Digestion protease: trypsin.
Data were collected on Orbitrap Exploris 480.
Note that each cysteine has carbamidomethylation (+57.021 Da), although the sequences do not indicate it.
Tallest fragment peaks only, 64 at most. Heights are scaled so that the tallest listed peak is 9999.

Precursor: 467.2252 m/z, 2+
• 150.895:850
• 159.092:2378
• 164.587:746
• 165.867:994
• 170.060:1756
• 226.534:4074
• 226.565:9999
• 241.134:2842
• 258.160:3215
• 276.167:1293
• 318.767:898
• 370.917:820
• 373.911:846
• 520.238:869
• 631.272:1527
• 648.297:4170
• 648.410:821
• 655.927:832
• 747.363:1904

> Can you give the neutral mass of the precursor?
It comes to 932.436 Da, via (m/z − 1.00728) × 2.

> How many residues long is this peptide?
A total of 7 residues.

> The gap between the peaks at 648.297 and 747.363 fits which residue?
The spacing comes out at 99.066. That corresponds to valine (V), residue mass 99.068.

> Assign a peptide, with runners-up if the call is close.
WVQDETR 99%

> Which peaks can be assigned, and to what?
- Imm-W, 159.092
- a2, 258.160
- y2, 276.167
- y4, 520.238
- y5-NH3, 631.272
- y5, 648.297
- y6, 747.363

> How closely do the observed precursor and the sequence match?
The calculated m/z comes out at 467.2249, for an error of +0.7 ppm.